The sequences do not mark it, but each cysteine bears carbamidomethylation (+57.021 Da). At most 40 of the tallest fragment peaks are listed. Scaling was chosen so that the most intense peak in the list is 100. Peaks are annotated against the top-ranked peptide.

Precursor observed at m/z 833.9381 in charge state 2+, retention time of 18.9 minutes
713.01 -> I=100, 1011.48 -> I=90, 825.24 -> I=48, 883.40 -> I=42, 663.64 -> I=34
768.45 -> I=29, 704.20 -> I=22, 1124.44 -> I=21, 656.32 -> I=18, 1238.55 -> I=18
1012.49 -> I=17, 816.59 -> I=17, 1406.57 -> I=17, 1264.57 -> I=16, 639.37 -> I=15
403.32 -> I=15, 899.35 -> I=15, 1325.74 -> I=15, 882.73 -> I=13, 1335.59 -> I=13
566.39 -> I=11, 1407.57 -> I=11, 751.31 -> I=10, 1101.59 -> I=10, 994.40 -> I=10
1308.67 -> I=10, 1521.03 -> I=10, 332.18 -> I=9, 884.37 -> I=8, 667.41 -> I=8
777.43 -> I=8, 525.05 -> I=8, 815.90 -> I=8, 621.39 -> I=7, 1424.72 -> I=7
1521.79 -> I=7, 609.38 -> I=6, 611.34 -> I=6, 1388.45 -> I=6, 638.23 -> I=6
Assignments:
y3+ 332.18
y4+ 403.32
b5-H2O+ 525.05
y5+ 566.39
b6-H2O+ 638.23
b6-NH3+ 639.37
b6+ 656.32
y12++ 663.64
y6+ 667.41
y13++ 713.01
y7-NH3+ 751.31
y7+ 768.45
y14++ 777.43
precursor-H2O++ 825.24
y8+ 883.40
y8+ 13C 884.37
b8+ 899.35
y9-NH3+ 994.40
y9+ 1011.48
y9+ 13C 1012.49
b10+ 1101.59
y10+ 1124.44
y11+ 1238.55
b11+ 1264.57
y12-NH3+ 1308.67
y12+ 1325.74
b12+ 1335.59
b13-H2O+ 1388.45
b13+ 1406.57
b13+ 13C 1407.57
y13+ 1424.72
Proposed sequence: LEVSNIKDTTYAANK
Certainty: 99%
Calculated monoisotopic mass: 1665.8574 Da | Share of listed intensity explained: 87% | Bonds covered: 13 of 14 | Protein: Clostridial hydrophobic W (FXB42_07820, A0A5D0WNU2) | Residues whose order the peaks leave open: N14-K15

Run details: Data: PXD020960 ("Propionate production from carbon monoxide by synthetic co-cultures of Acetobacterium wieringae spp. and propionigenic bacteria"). Species listed for the study: Acetobacterium wieringae and Anaerotignum neopropionicum DSM 3847. The sample: strain: Acetobacterium wieringae strain JM + Anaerotignum neopropionicum DSM 3847; material: cell pellet; treatment: carbon monoxide with 20 mM acetate; medium: basal medium with 1 mM formate, 0.1 g/L yeast extract, 20 mM acetate, CO/N2/CO2 (50:30:20) headspace; time: day 4; extract: SDS lysate, in-gel trypsin digest; fraction: gel slice 1. Peptides were generated by digestion with trypsin. Setup: LTQ Orbitrap, CID. Low-resolution MS/MS; allow 0.5 m/z on fragment masses.